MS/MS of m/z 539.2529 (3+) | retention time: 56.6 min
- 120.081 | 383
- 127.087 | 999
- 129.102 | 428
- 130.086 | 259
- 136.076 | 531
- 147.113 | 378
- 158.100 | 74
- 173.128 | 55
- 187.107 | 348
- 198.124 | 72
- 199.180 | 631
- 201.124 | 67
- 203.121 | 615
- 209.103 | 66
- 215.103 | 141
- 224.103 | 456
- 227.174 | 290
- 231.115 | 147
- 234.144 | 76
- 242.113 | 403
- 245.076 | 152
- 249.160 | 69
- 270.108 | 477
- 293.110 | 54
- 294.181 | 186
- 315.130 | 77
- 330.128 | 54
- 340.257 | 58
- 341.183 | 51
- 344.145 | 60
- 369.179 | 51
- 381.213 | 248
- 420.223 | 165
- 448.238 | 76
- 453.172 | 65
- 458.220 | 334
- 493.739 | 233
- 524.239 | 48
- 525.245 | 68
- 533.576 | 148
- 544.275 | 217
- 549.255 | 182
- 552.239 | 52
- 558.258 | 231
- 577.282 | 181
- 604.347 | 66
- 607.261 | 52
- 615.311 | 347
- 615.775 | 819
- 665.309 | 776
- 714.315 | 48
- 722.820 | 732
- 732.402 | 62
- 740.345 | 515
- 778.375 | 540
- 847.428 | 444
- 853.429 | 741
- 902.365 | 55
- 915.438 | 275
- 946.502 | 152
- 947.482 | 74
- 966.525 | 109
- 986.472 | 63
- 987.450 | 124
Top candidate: (carb)-KDVDEAHYAYSFK
Probability: 0.99
Close rivals: none in contention
Modifications: carbamylation on the N-terminus
Elemental formula: C73H102N18O24
Precursor error: +3.4 ppm
Explained intensity: 58%
Bonds covered: 12 of 12
Protein match: Transcription elongation factor SPT6 (SUPT6H, Q7KZ85)
Position in protein: 626-638
Taxon: Homo sapiens
Observed mass: 1614.737 Da
Residues the ladder does not order: none
Peak annotations: {"F immonium": 120.081, "y1-H2O": 129.102, "y1-NH3": 130.086, "Y immonium": 136.076, "y1": 147.113, "DV-CO internal": 187.107, "AH internal": 209.103, "DV internal": 215.103, "b4-H2O++": 242.113, "DE internal": 245.076, "b2-NH3": 270.108, "y2": 294.181, "DVD internal": 330.128, "VDE internal": 344.145, "b3-NH3": 369.179, "y3": 381.213, "DEAH internal": 453.172, "y7++": 458.220, "y8++": 493.739, "p-NH3+++": 533.576, "y4": 544.275, "y9-H2O++": 549.255, "y9++": 558.258, "y10-NH3++": 607.261, "y5": 615.311, "y10++": 615.775, "y11++": 665.309, "y12++": 722.820, "y6": 778.375, "y7": 915.438, "y8": 986.472}

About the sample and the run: In terms of species, the sample is from Homo sapiens. Sample details: strain: LoVo. The peptides result from digestion with trypsin. Tandem mass spectra were obtained by HCD.